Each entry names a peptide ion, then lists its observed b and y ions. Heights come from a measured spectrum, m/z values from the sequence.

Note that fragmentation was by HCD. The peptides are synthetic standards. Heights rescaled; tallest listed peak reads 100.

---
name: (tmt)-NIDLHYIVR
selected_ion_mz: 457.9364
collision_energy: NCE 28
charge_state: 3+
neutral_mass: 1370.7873
ions:
  175.119: 7.0  # y1+
  274.187: 5.0  # y2+
  344.200: 47.0  # y5++
  387.271: 23.0  # y3+
  400.742: 59.0  # y6++
  411.737: 26.0  # b5++
  457.297: 7.0  # b2+
  493.269: 9.0  # b6++
  549.811: 3.0  # b7++
  550.335: 90.0  # y4+
  572.324: 100.0  # b3+
  599.345: 1.0  # b8++
  685.408: 47.0  # b4+
  687.394: 14.0  # y5+
  800.478: 1.0  # y6+
  822.467: 2.0  # b5+
  915.505: 1.0  # y7+

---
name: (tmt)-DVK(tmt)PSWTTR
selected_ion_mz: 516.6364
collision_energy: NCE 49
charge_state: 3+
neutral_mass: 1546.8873
ions:
  175.119: 78.0  # y1+
  276.167: 9.0  # y2+
  345.197: 100.0  # b1+
  377.214: 7.0  # y3+
  401.265: 25.0  # b3++
  444.266: 19.0  # b2+
  449.792: 2.0  # b4++
  493.308: 16.0  # b5++
  563.294: 3.0  # y4+
  586.347: 2.0  # b6++
  602.356: 2.0  # y8++
  650.326: 4.0  # y5+
  747.378: 13.0  # y6+
  1171.688: 2.0  # b6+

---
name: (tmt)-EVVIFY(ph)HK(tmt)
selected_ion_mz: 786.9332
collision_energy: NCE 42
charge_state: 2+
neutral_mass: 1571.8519
ions:
  359.213: 100.0  # b1+
  376.276: 57.0  # y1+
  452.220: 2.0  # y4++
  458.281: 85.0  # b2+
  513.335: 39.0  # y2+
  557.350: 89.0  # b3+
  670.434: 48.0  # b4+
  756.364: 13.0  # y3+
  817.502: 25.0  # b5+
  903.433: 14.0  # y4+
  1016.517: 10.0  # y5+
  1060.532: 7.0  # b6+
  1115.585: 4.0  # y6+
  1197.591: 1.0  # b7+
  1214.654: 2.0  # y7+

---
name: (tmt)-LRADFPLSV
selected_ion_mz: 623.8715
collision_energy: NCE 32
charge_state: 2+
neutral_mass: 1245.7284
ions:
  118.086: 6.0  # y1+
  205.118: 43.0  # y2+
  318.202: 2.0  # y3+
  343.213: 100.0  # b4++
  415.255: 16.0  # y4+
  416.748: 37.0  # b5++
  465.274: 85.0  # b6++
  499.355: 3.0  # b2+
  521.816: 94.0  # b7++
  562.324: 23.0  # y5+
  565.332: 77.0  # b8++
  685.419: 40.0  # b4+
  832.488: 17.0  # b5+
  904.489: 1.0  # y8+
  1042.625: 17.0  # b7+
  1129.657: 2.0  # b8+